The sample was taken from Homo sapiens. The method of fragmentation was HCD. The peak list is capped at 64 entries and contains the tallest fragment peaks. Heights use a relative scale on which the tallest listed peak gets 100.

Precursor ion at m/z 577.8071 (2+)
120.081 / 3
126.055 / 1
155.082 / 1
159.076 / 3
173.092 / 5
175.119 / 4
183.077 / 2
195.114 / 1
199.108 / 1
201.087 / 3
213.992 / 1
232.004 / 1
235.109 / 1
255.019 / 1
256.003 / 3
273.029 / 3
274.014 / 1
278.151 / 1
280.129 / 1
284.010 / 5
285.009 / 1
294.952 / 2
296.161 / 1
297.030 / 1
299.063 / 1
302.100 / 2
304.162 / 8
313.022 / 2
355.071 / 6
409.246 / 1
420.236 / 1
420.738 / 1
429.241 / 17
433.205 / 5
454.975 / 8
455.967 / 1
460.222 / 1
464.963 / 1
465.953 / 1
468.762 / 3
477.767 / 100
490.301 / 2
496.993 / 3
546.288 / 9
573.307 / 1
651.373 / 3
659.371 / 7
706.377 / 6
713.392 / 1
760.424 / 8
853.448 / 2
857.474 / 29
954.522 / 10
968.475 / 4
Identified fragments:
173.092  a2
175.119  y1
183.077  b2-H2O
195.114  int(PP)
199.108  int(PT)
201.087  b2
278.151  int(PPT-H2O)
280.129  b3-H2O
296.161  int(PPT)
304.162  y2
409.246  int(PPTL)
420.236  y7-H2O(2+)
429.241  y7(2+)
433.205  y3
468.762  y8-H2O(2+)
477.767  y8(2+)
546.288  y4
651.373  int(PPTLIE)
659.371  y5
760.424  y6
857.474  y7
954.522  y8
Sequences that fit:
1. EAPPTLIEER (99%)
Modifications: none
Molecular formula: C50H83N13O18
Mass error: +1.5 ppm
Bond coverage: 8 of 9
From protein: P3 protein (SLC10A3, P09131)
Protein positions: 154-163
Organism: Homo sapiens
Precursor neutral mass: 1153.600 Da
Order not shown by the fragments: E1-A2